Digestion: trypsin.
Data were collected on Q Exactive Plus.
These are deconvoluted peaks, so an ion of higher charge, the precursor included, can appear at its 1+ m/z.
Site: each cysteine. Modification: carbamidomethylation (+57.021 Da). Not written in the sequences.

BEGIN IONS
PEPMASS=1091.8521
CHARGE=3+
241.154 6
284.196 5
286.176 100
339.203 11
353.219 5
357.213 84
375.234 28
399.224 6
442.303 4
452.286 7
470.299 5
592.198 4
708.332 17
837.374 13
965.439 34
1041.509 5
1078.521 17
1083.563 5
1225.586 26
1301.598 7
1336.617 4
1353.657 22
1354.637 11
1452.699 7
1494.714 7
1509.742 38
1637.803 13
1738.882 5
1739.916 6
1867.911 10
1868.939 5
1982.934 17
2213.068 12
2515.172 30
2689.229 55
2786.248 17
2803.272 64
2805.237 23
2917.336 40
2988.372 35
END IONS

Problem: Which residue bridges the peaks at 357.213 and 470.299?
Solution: With a residue mass of 113.084, leucine or isoleucine (L/I) matches the gap of 113.086.

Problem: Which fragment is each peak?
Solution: 375.234 -> y3 +SIR; 708.332 -> y6 +SMD; 837.374 -> y7 +E; 965.439 -> y8 +Q; 1078.521 -> y9 +I; 1225.586 -> y10 +F; 1353.657 -> y11 +Q; 1452.699 -> y12 +V; 1509.742 -> y13 +G; 1637.803 -> y14 +K; 1738.882 -> y15 +T; 1867.911 -> y16 +E; 1982.934 -> y17 +D; 1041.509 -> y18²⁺ +V; 2213.068 -> y19 +M; 2515.172 -> y22 +GNM; 1301.598 -> y23²⁺ +S; 2689.229 -> y24 +S; 2917.336 -> y26 +ID; 2988.372 -> y27 +A; 1494.714 -> y27²⁺; 286.176 -> b3 +SVV; 357.213 -> b4 +A; 470.299 -> b5 +I; 1336.617 -> y11-NH3; 2786.248 -> y25-H2O; 339.203 -> b4-H2O; 452.286 -> b5-H2O; 442.303 -> a5; 284.196 -> internal-VAI; 399.224 -> internal-VAID

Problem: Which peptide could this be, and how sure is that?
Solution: SVVAIDSSGNMMVDETKGVQFIQESMDSIR, 99%

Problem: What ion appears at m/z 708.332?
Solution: m/z 708.332 is due to y6, that is, the last 6 residues (SMDSIR), charge 1+.

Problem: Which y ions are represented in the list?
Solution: y3, y6, y7, y8, y9, y10, y11, y12, y13, y14, y15, y16, y17, y18, y19, y22, y23, y24, y26 and y27.